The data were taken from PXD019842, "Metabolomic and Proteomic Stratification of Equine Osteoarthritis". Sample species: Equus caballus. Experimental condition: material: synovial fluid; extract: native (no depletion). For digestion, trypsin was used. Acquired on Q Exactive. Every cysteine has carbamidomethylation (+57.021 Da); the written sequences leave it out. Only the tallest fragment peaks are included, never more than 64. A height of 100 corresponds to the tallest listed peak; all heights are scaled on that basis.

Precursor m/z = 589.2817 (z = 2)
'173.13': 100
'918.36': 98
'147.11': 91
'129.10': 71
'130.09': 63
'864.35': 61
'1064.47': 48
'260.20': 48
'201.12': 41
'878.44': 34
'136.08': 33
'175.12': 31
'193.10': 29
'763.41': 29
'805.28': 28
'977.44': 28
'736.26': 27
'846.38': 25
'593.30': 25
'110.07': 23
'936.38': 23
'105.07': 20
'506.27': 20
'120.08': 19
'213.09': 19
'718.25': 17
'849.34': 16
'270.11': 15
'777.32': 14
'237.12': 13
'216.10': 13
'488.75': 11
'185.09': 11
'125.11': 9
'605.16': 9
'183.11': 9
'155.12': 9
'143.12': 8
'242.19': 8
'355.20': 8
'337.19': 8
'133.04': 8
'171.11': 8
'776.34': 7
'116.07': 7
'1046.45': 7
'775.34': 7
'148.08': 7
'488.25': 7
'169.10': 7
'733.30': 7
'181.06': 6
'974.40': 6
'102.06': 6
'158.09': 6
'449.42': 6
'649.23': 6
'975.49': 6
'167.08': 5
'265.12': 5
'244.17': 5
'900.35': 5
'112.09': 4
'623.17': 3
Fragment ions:
| m/z | ion |
|---|---|
| 173.13 | a2 |
| 918.36 | b8 |
| 147.11 | y1 |
| 129.10 | y1-H2O |
| 130.09 | y1-NH3 |
| 864.35 | y7 |
| 1064.47 | y9 |
| 260.20 | y2 |
| 201.12 | b2 |
| 136.08 | imm(Y) |
| 977.44 | y8 |
| 777.32 | y6 |
| 183.11 | b2-H2O |
| 242.19 | y2-H2O |
| 133.04 | imm(C(cam)) |
| 1046.45 | y9-H2O |
| 900.35 | b8-H2O |
Best match: LSISGCYDLK plus a sodium ion in place of a proton (+21.982 Da), site not determined 90%
Protein match: Serpin family A member 1 (SERPINA1, A0A5F5PRE7)
Position in protein: 318-327